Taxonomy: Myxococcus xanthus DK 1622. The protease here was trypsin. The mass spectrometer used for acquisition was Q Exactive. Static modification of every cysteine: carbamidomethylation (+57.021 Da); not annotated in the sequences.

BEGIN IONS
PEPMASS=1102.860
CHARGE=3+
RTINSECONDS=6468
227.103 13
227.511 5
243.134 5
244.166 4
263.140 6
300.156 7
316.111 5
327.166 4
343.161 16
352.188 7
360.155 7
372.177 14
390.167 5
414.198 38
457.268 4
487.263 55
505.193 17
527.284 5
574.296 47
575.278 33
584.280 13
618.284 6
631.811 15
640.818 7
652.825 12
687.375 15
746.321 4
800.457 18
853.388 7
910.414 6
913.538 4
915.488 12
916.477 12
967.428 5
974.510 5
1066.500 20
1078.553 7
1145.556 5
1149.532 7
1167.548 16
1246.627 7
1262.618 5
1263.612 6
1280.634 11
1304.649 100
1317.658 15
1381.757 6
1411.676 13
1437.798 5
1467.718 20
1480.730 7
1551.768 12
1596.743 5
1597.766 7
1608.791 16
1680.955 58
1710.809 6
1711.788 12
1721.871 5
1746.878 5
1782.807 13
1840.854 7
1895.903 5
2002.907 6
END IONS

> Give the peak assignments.
y4	487.263
y5	574.296
y6	687.375
y7	800.457
y8	915.488
y9	1078.553
y11	1304.649
y11++	652.825
y12	1467.718
y13	1596.743
y14	1711.788
y15	1782.807
y16	1895.903
b8	853.388
b9	910.414
b10	967.428
b11	1066.500
b12	1167.548
b12++	584.280
b13	1280.634
b13++	640.818
b14	1411.676
b17	1710.809
b19	2002.907
b12-H2O	1149.532
b12-H2O++	575.278
b13-H2O	1262.618
b13-H2O++	631.811
internal-PE	227.103
internal-LAD	300.156
internal-DLGG	343.161
internal-EYP	390.167
internal-DEYP	505.193
b13-H2O iso1	1263.612

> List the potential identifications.
VGHAEMDLGGVTLMLADEYPEYDILSPQSR (confidence 99%)

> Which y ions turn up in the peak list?
y4, y5, y6, y7, y8, y9, y11, y12, y13, y14, y15 and y16.

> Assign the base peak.
At m/z 1304.649: y11, corresponding to the last 11 residues (PEYDILSPQSR), charge 1+.

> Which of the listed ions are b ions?
b8, b9, b10, b11, b12, b13, b14, b17 and b19.

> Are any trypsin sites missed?
No missed sites.